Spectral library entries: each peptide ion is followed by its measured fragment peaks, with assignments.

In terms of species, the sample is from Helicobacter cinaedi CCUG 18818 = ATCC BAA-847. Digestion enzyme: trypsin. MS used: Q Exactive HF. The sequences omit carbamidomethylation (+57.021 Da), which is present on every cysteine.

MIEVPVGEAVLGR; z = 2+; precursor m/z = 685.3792
104.053(53) M immonium
120.081(51)
129.102(55)
136.075(25)
147.113(24)
159.113(27)
166.085(26)
169.133(55) int. VP-CO
172.116(70)
173.129(46)
175.119(27) y_1
183.113(39)
183.149(38)
185.165(30)
187.108(20)
197.128(43) int. VP
201.123(63) int. EV-CO
203.121(21)
211.144(16)
212.103(59)
217.137(508) a_2
229.117(14) int. EV
231.061(19)
232.140(16) y_2
243.134(45) int. IE
245.132(299) b_2
246.181(16)
261.160(18)
280.164(43)
298.176(17)
304.035(21)
325.189(17)
342.202(21) int. IEV
345.224(18) y_3
359.172(49)
374.174(341) b_3
383.193(21) int. PVGE
407.228(23)
427.235(17)
445.251(17) a_4
449.260(60) y_9²⁺
454.232(19) int. PVGEA
472.257(14)
473.243(18) b_4
515.331(65) y_5
553.303(27)
666.376(17)
687.387(23)
701.393(121) y_7
771.406(19)
771.915(23)
799.462(20)
800.462(53) y_8
807.388(66)
879.521(33)
880.492(34) y_9-NH3
897.515(1000) y_9
946.539(33)
996.580(89) y_10
1040.552(18)
1060.594(26)
1107.610(23) y_11-H2O
1125.625(167) y_11
1238.710(14) y_12
Confidence: 99%

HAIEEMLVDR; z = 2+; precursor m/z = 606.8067
110.072(927) H immonium
120.081(51)
129.102(166)
130.087(56)
136.076(58)
136.087(66)
138.066(32)
147.113(76)
157.134(35) int. AI-CO
158.093(28) y_1-NH3
164.082(46)
166.062(37)
175.119(438) y_1
181.109(447) a_2
185.128(32) int. AI
192.077(38)
200.139(62)
201.123(34)
207.113(214)
209.103(924) b_2
230.059(66)
234.145(44)
235.108(83)
239.115(46)
244.094(31)
258.054(76)
273.119(55) y_2-NH3
275.208(38)
288.204(32)
290.146(34) y_2
304.019(86)
304.177(286) b_3-H2O
311.172(31)
322.188(115) b_3
363.186(29)
372.182(48)
389.214(51) y_3
451.232(30) b_4
502.302(55) y_4
503.217(57) int. IEEM
534.286(29)
535.293(32)
556.783(41)
559.320(53)
580.274(33) b_5
589.325(44)
597.805(128) precursor-H2O²⁺
633.339(164) y_5
672.407(40)
702.417(54)
711.314(54) b_6
762.382(180) y_6
824.394(32) b_7
857.485(81)
863.469(69)
864.471(107)
873.422(46) y_7-H2O
891.424(445) y_7
956.557(68)
976.542(30)
977.546(67)
984.566(44)
1004.508(1000) y_8
1075.546(735) y_9
Confidence: 99%

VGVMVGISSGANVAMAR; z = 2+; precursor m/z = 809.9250
104.053(45) M immonium
110.072(29)
120.081(25)
125.947(23)
129.102(162) a_2
136.076(34)
147.113(31)
157.097(37) b_2
175.119(74) y_1
185.128(23)
199.180(24)
201.123(20) int. IS
203.121(104) int. VM-CO
211.144(90)
228.171(23) a_3
231.115(88) int. VM
243.116(31)
246.156(25) y_2
256.165(317) b_3
270.180(21) int. VGI
272.105(26)
285.162(25)
288.137(198) int. GVM
294.181(33)
303.997(24)
304.039(28)
310.212(59)
311.208(107)
313.188(23)
327.238(25)
342.186(36)
355.235(49)
359.211(110) a_4
373.225(28)
377.196(31) y_3
387.206(203) b_4
416.231(25)
426.272(26)
441.252(35)
444.229(52)
448.234(55) y_4
455.266(41)
458.278(39) a_5
472.281(33)
486.276(22) b_5
515.302(23) a_6
529.319(23)
543.292(29) b_6
547.301(21) y_5
557.309(30)
661.344(38) y_6
732.384(43) y_7
789.404(165) y_8
876.436(266) y_9
945.457(24) y_10-H2O
946.443(28) y_10-NH3
963.467(758) y_10
963.698(23)
1076.549(184) y_11
1115.557(34) y_12-H2O
1116.544(24) y_12-NH3
1133.574(1000) y_12
1232.642(298) y_13
1363.684(71) y_14
Confidence: 99%

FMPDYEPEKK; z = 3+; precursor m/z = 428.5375
102.055(57) E immonium
104.053(39) M immonium
110.072(56)
112.076(47)
120.081(373) F immonium
128.107(40)
129.102(411) y_1-H2O
130.086(343) y_1-NH3
136.076(174) Y immonium
141.066(36)
147.113(132) y_1
157.097(96)
158.096(181)
159.077(54)
173.128(210)
175.107(143)
185.092(238)
199.108(41)
201.124(81)
203.118(1000)
208.953(40)
212.139(34)
213.087(294)
227.102(125)
240.134(133)
251.123(409) a_2
251.154(38) y_4²⁺
257.198(48) y_2-H2O
258.145(76)
275.208(191) y_2
279.116(39) b_2
293.112(34)
355.198(167) int. PEK
359.028(45)
373.207(41)
376.150(129) int. PDY
409.727(46)
413.218(37)
441.729(97)
450.282(45)
460.254(108)
492.252(179)
501.303(389) y_4
503.245(114) y_8²⁺
505.192(99) int. PDYE
533.322(67)
534.256(39)
597.319(63)
598.256(44)
612.335(62) y_5-H2O
628.343(65)
630.342(40) y_5
662.361(139)
690.358(38)
726.361(148)
793.408(153) y_6
818.450(140)
825.428(34)
882.452(126)
883.444(36)
908.435(254) y_7
919.500(102)
920.488(34)
983.494(81)
Confidence: 99%